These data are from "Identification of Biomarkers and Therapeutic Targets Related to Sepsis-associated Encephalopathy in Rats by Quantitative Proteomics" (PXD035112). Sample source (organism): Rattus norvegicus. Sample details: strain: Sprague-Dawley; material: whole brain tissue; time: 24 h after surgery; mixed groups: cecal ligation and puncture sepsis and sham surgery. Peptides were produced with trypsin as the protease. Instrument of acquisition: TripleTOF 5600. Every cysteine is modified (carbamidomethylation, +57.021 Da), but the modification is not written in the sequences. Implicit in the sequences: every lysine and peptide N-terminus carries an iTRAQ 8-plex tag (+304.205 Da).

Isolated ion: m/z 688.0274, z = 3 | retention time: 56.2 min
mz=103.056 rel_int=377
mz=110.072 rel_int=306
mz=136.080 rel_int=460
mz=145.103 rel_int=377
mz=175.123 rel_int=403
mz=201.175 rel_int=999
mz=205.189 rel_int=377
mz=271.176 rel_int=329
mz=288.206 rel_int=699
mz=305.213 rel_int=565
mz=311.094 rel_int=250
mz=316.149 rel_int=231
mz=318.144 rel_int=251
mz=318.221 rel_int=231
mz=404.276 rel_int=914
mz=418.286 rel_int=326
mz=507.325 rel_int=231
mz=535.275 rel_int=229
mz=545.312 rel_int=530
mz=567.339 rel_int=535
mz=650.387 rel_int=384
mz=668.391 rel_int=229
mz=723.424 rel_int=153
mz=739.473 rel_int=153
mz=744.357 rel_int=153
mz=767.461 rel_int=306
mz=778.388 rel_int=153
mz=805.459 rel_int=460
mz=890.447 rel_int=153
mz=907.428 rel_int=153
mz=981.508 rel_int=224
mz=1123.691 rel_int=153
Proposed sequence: VYTVVDEM(+15.99)FLAGEIR [confident]
Molecular formula: C86[13C]7H148N21[15N]O28S
Calculated mass: 2061.0759 Da
Mass error: -7.5 ppm
Matched intensity: 44%
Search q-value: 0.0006
From protein: AP-2 complex subunit sigma (Ap2s1, P62744)
Observed mass: 2061.060 Da
Fragment annotation:
288.206 y2
545.312 y5
805.459 y7
404.276 b1
567.339 b2
668.391 b3
767.461 b4
271.176 y2-NH3
650.387 b3-H2O
305.213 intact tag